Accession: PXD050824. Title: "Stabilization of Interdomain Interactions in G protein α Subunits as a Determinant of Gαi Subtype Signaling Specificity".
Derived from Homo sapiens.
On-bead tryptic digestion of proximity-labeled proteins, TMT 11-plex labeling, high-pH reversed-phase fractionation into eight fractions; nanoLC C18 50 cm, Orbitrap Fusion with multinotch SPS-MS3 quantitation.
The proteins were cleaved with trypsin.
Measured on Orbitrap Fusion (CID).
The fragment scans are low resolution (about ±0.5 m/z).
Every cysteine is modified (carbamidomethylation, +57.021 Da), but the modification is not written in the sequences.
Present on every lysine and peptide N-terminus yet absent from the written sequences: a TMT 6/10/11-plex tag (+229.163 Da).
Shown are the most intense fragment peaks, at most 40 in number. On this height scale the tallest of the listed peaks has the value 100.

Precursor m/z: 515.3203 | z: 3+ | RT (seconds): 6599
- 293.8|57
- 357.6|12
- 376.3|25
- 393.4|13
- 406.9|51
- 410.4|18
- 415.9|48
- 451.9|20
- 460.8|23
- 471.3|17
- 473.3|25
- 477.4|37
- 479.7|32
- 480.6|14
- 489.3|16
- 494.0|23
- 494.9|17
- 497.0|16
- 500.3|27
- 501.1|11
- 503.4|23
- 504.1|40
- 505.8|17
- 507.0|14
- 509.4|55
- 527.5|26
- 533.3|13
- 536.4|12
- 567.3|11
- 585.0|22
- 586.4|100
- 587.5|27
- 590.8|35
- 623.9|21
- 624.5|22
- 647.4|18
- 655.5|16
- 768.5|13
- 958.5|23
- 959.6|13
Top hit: LLSESAQPLK 99%
Modified residues: only the fixed ones | Precursor mass error: +0.2 ppm | Bonds covered: 5 of 9 | From protein: Thioredoxin-related transmembrane protein 1 (TMX1, Q9H3N1) | Position in protein: 224-233 | Protein's organism: Homo sapiens | Measured neutral mass: 1542.939 Da | Residues whose order the peaks leave open: L1-S5
Identified fragments: y3++ 293.8 | y1 376.3 | y5++ 393.4 | b6-H2O++ 406.9 | b6++ 415.9 | b7++ 479.7 | y2 489.3 | prec-H2O+++ 509.4 | b9++ 585.0 | y3 586.4 | y3 M+1 587.5 | b7 958.5 | b7 M+1 959.6